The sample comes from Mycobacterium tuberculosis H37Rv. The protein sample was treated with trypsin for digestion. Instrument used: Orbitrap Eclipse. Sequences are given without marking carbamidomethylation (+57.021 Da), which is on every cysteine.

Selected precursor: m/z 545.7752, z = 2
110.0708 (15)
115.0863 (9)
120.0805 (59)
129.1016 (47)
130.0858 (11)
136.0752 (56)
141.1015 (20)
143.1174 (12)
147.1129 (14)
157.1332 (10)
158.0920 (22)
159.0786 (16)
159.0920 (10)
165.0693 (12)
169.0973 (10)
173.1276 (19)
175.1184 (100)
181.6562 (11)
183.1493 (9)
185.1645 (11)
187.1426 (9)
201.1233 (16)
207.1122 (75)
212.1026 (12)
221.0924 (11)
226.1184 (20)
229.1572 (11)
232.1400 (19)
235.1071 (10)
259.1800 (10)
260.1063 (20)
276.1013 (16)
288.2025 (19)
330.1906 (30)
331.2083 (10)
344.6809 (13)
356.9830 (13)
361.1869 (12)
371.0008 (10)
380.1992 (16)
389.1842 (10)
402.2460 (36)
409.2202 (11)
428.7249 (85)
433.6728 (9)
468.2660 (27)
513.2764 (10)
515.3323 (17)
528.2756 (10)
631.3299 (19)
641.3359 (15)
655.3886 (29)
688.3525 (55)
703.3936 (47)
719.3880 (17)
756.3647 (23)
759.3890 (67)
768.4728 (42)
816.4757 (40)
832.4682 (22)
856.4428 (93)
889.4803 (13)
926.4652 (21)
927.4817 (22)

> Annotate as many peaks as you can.
175.1184 y1 +R | 232.1400 y2 +G | 331.2083 y3 +V | 468.2660 y4 +H | 631.3299 y5 +Y | 688.3525 y6 +G | 344.6809 y6^2 | 759.3890 y7 +A | 380.1992 y7^2 | 856.4428 y8 +P | 428.7249 y8^2 | 235.1071 b2 +SF | 158.0920 y1-NH3 | 207.1122 a2 | 141.1015 internal-PA-CO | 169.0973 internal-PA | 221.0924 internal-GY | 226.1184 internal-PAG | 110.0708 immonium H | 120.0805 immonium F | 136.0752 immonium Y

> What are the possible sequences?
SFPAGYHVGR (secure)
Looks chimeric with: M[Oxidation]QLGMIGLGR, 2+, precursor 546.29. Ions: 276.1013 b2 | 389.1842 b3 | 402.2460 y4 | 515.3323 y5 | 703.3936 y7 | 816.4757 y8